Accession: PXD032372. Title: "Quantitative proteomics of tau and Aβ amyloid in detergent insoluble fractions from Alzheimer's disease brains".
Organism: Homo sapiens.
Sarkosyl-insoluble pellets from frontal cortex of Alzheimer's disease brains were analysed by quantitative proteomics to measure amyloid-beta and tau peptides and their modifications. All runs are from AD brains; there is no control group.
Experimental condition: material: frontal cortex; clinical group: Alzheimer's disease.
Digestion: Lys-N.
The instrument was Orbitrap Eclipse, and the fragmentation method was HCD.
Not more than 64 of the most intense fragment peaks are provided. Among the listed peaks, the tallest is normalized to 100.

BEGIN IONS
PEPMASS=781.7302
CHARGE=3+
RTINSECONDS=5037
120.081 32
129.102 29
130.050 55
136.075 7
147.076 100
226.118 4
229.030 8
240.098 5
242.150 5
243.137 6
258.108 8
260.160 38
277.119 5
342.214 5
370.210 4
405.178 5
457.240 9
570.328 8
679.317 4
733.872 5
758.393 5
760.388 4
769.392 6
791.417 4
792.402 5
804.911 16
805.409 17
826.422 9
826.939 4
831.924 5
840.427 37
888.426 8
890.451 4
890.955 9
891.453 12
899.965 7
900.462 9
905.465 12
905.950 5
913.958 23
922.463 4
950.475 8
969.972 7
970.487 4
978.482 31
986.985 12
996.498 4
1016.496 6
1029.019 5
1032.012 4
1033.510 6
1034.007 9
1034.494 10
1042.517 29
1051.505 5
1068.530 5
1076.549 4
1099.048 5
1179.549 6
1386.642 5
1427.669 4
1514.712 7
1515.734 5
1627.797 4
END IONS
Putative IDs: {"KNVDLSTFYQNRAAAFEQLQ": "99%"}
PTMs: none | Chemical formula: C104H159N29O33 | Monoisotopic mass: 2342.1655 Da | Bond coverage: 14 of 19 | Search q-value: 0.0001 | Taxon: Homo sapiens | Order not shown by the fragments: K1-V3, S6-T7, Q10-R12
Interpreted peaks: 120.081 -> imm(F) | 130.050 -> y1-NH3 | 136.075 -> imm(Y) | 147.076 -> y1 | 226.118 -> b2-NH3 | 240.098 -> internal-EQ-H2O | 242.150 -> y2-H2O | 243.137 -> y2-NH3 | 258.108 -> internal-EQ | 260.160 -> y2 | 277.119 -> internal-FE | 342.214 -> b3 | 370.210 -> y3-H2O | 405.178 -> internal-FEQ | 457.240 -> b4 | 570.328 -> b5 | 733.872 -> b12++ | 758.393 -> b7 | 760.388 -> b13-H2O++ | 769.392 -> b13++ | 804.911 -> b14++ | 805.409 -> b14++ M+1 | 831.924 -> b15-NH3++ | 840.427 -> b15++ | 905.465 -> b8 | 913.958 -> b16++ | 969.972 -> b17-NH3++ | 978.482 -> b17++ | 1016.496 -> y9-NH3 | 1033.510 -> b18-H2O++ | 1034.007 -> b18-NH3++ | 1042.517 -> b18++ | 1051.505 -> b9-NH3 | 1068.530 -> b9 | 1099.048 -> b19++ | 1179.549 -> b10-NH3